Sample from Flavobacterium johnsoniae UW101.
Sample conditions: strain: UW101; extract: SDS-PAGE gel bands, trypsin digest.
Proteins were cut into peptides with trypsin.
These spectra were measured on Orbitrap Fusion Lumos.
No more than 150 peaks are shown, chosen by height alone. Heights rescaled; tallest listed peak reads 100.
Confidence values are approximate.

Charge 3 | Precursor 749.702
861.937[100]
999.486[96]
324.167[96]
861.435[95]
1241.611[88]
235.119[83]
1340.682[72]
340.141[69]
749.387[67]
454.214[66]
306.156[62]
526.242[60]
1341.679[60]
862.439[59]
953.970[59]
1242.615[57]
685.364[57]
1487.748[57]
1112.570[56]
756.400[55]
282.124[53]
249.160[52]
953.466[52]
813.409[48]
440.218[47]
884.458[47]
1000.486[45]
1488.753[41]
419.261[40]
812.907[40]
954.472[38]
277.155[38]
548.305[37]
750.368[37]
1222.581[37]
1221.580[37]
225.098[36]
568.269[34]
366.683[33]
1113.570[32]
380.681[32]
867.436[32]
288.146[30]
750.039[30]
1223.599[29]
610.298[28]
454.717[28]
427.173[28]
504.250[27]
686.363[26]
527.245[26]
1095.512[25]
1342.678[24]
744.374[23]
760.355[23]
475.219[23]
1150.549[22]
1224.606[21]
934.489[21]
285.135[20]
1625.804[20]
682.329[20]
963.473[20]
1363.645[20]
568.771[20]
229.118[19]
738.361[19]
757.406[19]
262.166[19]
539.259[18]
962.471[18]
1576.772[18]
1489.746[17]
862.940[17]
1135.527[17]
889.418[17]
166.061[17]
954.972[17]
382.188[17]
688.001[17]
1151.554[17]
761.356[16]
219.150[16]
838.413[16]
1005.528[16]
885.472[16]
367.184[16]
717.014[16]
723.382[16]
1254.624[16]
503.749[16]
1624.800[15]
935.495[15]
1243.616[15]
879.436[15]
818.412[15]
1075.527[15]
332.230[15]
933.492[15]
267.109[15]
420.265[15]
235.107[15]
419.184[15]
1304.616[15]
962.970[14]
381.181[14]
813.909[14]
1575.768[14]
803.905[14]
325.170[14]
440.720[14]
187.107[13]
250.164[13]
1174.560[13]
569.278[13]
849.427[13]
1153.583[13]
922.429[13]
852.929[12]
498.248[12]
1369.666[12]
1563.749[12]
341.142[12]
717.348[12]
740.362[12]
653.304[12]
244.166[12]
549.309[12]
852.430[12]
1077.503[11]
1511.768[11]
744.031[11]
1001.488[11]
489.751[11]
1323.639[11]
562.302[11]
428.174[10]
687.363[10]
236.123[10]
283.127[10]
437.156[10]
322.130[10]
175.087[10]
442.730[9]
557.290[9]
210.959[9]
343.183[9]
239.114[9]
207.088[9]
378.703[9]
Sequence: VSHW(ox)PHFVEIDQAHESGKK (very likely, 90%)
Share of listed intensity explained: 68% | Backbone bonds with an ion: 15 of 18 | From protein: YD repeat protein (Fjoh_0606, A5FMC0) | Precursor neutral mass: 2246.084 Da | Residues whose order the peaks leave open: V1-S2, G17-K19
Peak identities: 332.230 y_3; 419.261 y_4; 548.305 y_5; 685.364 y_6; 343.183 y_6(2+); 756.400 y_7; 378.703 y_7(2+); 884.458 y_8; 442.730 y_8(2+); 999.486 y_9; 1112.570 y_10; 1241.611 y_11; 1340.682 y_12; 1487.748 y_13; 744.374 y_13(2+); 1624.800 y_14; 812.907 y_14(2+); 861.435 y_15(2+); 962.471 y_16(2+); 187.107 b_2; 324.167 b_3; 526.242 b_4; 760.355 b_6; 380.681 b_6(2+); 454.214 b_7(2+); 503.749 b_8(2+); 1135.527 b_9; 568.269 b_9(2+); 1363.645 b_11; 682.329 b_11(2+); 867.436 y_8-NH3; 803.905 y_14-H2O(2+); 852.430 y_15-H2O(2+); 953.466 y_16-H2O(2+); 306.156 b_3-H2O; 889.418 b_7-H2O; 498.248 a_4; 744.031 precursor-NH3(3+); 207.088 int(SH-H2O); 225.098 int(SH); 229.118 int(VE); 235.119 int(PH); 239.114 int(HE-CO); 267.109 int(HE); 285.135 int(HF); 340.141 int(HW(ox)); 382.188 int(PHF); 427.173 int(SHW(ox)); 610.298 int(PHFVE); 723.382 int(PHFVEI); 236.123 int(PH) isotope; 325.170 b_3 isotope; 341.142 int(HW(ox)) isotope; 381.181 b_6(2+) isotope; 420.265 y_4 isotope; 428.174 int(SHW(ox)) isotope; 454.717 b_7(2+) isotope; 527.245 b_4 isotope; 549.309 y_5 isotope; 568.771 b_9(2+) isotope; 686.363 y_6 isotope; 687.363 y_6 2nd isotope; 757.406 y_7 isotope; 761.356 b_6 isotope; 813.409 y_14(2+) isotope; 813.909 y_14(2+) 2nd isotope; 852.929 y_15-H2O(2+) isotope; 861.937 y_15(2+) isotope; 862.439 y_15(2+) 2nd isotope; 862.940 y_15(2+) 3rd isotope; 953.970 y_16-H2O(2+) isotope; 954.472 y_16-H2O(2+) 2nd isotope; 954.972 y_16-H2O(2+) 3rd isotope; 962.970 y_16(2+) isotope; 963.473 y_16(2+) 2nd isotope; 1000.486 y_9 isotope; 1001.488 y_9 2nd isotope; 1113.570 y_10 isotope; 1242.615 y_11 isotope; 1243.616 y_11 2nd isotope; 1341.679 y_12 isotope; 1342.678 y_12 2nd isotope; 1488.753 y_13 isotope; 1489.746 y_13 2nd isotope; 1625.804 y_14 isotope